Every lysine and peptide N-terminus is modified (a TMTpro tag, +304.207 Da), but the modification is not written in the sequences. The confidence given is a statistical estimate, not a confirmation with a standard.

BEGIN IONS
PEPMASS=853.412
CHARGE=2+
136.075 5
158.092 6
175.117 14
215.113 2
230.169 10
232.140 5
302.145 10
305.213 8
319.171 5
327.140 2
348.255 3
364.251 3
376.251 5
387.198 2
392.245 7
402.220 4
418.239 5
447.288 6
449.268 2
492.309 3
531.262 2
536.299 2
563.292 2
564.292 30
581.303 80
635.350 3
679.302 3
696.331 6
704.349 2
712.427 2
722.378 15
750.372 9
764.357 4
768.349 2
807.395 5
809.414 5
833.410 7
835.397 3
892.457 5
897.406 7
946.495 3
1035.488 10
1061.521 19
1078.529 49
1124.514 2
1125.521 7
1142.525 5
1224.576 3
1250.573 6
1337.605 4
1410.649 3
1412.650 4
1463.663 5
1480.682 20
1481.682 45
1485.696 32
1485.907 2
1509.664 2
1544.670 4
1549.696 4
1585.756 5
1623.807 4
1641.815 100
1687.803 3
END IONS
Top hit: SGDWM(ox)IDYVSGR (99%)
PTMs: oxidation on M5 | Calculated monoisotopic mass: 1704.8102 Da | Explained intensity: 52% | Bond coverage: 11 of 11 | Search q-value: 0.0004 | Source protein: Glycogen debranching enzyme (Agl, F8VPN4) | Precursor neutral mass: 1704.809 Da | Order taken from the database: none
Marked peaks: 136.08: imm(Y) | 158.09: y1-NH3 | 175.12: y1 | 215.11: y2-NH3 | 232.14: y2 | 302.15: y3-NH3 | 305.21: intact tag | 319.17: y3 | 364.25: a1 | 392.25: b1 | 418.24: y4 | 449.27: b2 | 536.30: a3 | 563.29: y5-H2O | 564.29: b3 | 581.30: y5 | 679.30: y6-NH3 | 696.33: y6 | 722.38: a4 | 750.37: b4 | 809.41: y7 | 833.41: b5-CH4SO | 897.41: b5 | 946.50: b6-CH4SO | 1061.52: b7-CH4SO | 1078.53: y9-CH4SO | 1124.51: y9-H2O | 1125.52: b7 | 1142.53: y9 | 1224.58: b8-CH4SO | 1250.57: y11-CH4SO

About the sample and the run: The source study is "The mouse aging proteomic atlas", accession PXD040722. Origin (species): Mus musculus. Experimental condition: strain: C57BL/6J; genotype: wild type; mixed in run: ages 6, 15, 24 and 30 months. Proteins were cut into peptides with trypsin. Instrument = Orbitrap Fusion Lumos.